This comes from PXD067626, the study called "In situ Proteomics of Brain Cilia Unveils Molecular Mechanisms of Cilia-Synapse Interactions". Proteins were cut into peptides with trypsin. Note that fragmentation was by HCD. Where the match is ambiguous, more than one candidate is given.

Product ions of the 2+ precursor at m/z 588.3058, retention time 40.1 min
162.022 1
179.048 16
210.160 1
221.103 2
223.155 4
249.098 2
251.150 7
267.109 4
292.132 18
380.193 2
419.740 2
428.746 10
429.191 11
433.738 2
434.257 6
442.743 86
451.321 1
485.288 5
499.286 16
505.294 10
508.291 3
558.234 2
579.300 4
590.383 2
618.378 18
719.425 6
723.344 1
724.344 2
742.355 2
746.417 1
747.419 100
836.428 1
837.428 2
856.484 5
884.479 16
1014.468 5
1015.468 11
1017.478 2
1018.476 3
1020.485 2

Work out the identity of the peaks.
179.05 → y1 +C[Carbamidomethyl]
292.13 → y2 +L
429.19 → y3 +H
558.23 → y4 +E
742.36 → y6 +AL
434.26 → b1 +[TMTpro]-E
505.29 → b2 +A
618.38 → b3 +L
747.42 → b4 +E
884.48 → b5 +H
442.74 → b5^2
499.29 → b6^2 +L
724.34 → y6-18
433.74 → b5-18^2
590.38 → a3
719.43 → a4
856.48 → a5
579.30 → p-18^2
223.16 → int. HL-28
249.10 → int. EH-18
251.15 → int. HL
267.11 → int. EH
380.19 → int. LEH

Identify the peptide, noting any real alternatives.
* [TMTpro]-EALEHLC[Carbamidomethyl] [firm, 99%]

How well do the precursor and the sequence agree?
Referenced to the computed m/z of 588.3061, the error is -0.6 ppm.